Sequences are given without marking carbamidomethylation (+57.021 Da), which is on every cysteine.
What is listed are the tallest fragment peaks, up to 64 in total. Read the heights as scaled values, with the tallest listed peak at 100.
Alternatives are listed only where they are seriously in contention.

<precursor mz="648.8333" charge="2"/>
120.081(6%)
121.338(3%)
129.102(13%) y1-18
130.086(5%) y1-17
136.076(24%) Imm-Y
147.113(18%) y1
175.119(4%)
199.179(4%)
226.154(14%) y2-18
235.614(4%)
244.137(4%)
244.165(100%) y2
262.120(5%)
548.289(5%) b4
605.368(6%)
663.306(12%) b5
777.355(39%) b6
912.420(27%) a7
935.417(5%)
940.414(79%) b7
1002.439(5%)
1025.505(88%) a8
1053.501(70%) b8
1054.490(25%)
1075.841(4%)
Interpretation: YRLDDNYIPK
Confidence in the match: almost certain, 99%
Runners-up: none
PTMs: none
Molecular formula: C59H89N15O18
Calculated mass: 1295.6510 Da
Mass error: +0.8 ppm
Share of listed intensity explained: 87%
Bonds covered: 6 of 9
Species: Trichoplusia ni
Residues the ladder does not order: Y1-D4

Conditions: The study covers Spodoptera frugiperda and Trichoplusia ni. Proteolytic enzyme: trypsin. Where isotope peaks gave a fragment's charge, it was converted to its singly charged m/z.